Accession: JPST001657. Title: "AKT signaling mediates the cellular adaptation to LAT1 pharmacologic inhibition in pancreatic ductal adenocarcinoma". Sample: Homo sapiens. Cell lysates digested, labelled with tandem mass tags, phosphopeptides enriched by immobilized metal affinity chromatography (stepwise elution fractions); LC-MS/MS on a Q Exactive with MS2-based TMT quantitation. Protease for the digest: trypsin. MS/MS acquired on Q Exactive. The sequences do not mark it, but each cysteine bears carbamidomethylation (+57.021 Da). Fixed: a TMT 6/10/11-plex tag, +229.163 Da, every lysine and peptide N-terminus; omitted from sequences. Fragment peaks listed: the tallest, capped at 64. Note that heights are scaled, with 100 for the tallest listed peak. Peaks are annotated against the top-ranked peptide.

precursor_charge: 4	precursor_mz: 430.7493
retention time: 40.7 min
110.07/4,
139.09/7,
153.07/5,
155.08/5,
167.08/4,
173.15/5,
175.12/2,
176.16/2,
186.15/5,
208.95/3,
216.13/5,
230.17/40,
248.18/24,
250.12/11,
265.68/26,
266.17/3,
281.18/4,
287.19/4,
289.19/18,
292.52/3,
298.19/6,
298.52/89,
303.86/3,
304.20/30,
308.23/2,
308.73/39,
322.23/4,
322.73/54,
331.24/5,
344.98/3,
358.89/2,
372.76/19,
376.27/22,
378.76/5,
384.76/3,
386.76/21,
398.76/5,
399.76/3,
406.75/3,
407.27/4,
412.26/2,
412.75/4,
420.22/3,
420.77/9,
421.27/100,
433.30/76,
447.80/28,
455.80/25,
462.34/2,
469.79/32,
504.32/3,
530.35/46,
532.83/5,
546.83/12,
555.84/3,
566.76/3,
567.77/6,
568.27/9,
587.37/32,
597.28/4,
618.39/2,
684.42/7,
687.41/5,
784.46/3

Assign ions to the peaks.
b4-H3PO4^2	421.27
y2	433.30
b2^2	322.73
y3	530.35
tag ion	230.17
y4	587.37
b5-H3PO4^2	469.79
y3^2	265.68
y1	376.27
b3^2	386.76
b7-H3PO4^2	546.83
y5	684.42
int(PG)	155.08
b1	287.19

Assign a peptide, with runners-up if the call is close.
GKQS[Phospho]PPGPGK, 99%

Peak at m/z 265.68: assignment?
The peak at m/z 265.68 is the ion y3^2, which here means the last 3 residues (PGK), charge 2+.

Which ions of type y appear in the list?
y1, y2, y3, y4 and y5.

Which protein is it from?
Zinc finger protein 217 (ZNF217, O75362), residues 792 to 801.

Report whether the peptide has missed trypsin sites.
No cut occurred after K2, so the count is 1.